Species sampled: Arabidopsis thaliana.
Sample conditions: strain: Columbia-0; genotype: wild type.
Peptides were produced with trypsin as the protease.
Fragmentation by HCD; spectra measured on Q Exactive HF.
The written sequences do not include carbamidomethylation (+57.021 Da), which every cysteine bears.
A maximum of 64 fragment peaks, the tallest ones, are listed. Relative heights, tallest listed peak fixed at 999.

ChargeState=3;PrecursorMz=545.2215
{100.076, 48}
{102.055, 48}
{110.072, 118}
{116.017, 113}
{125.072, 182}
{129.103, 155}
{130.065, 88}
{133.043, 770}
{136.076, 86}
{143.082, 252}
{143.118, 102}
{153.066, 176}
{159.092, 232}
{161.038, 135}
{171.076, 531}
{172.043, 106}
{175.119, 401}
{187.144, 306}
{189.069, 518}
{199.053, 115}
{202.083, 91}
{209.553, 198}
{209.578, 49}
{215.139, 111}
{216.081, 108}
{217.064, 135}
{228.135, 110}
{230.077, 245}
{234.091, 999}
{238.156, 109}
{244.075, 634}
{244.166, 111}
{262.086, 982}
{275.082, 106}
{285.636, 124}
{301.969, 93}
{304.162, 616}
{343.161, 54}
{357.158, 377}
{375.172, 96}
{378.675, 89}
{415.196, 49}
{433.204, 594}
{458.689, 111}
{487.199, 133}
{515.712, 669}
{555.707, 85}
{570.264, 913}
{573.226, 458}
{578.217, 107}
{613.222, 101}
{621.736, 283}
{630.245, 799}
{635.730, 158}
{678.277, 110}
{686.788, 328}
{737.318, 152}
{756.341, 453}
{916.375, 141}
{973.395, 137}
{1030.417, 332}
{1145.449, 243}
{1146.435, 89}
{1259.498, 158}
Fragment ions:
- imm. E, 102.06
- imm. H, 110.07
- a1, 133.04
- imm. W, 159.09
- y1, 175.12
- int. TI-CO, 187.14
- int. NN(deam)-CO, 202.08
- int. TI, 215.14
- int. IN, 228.14
- int. NN(deam), 230.08
- a2, 234.09
- b2-H2O, 244.08
- b2, 262.09
- int. GGC, 275.08
- y4²⁺, 285.64
- y2, 304.16
- int. INN(deam), 343.16
- b3-H2O, 357.16
- b3, 375.17
- y5²⁺, 378.68
- y3-H2O, 415.20
- y3, 433.20
- y6²⁺, 458.69
- y7²⁺, 487.20
- y8²⁺, 515.71
- y4, 570.26
- y9²⁺, 573.23
- int. CWHE, 613.22
- y10-NH3²⁺, 621.74
- y10²⁺, 630.25
- y11-NH3²⁺, 678.28
- y11²⁺, 686.79
- y12²⁺, 737.32
- y5, 756.34
- y6, 916.38
- y7, 973.40
- y8, 1030.42
- y9, 1145.45
- y10, 1259.50
Ranked matches:
* CTINN(deam)GGCWHEER (firm, 99%)
PTMs: deamidation on N5
Elemental formula: C65H96N22O24S2
Precursor error: +1.1 ppm
Matched intensity: 77%
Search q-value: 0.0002
Measured neutral mass: 1632.643 Da
Residues whose order the peaks leave open: none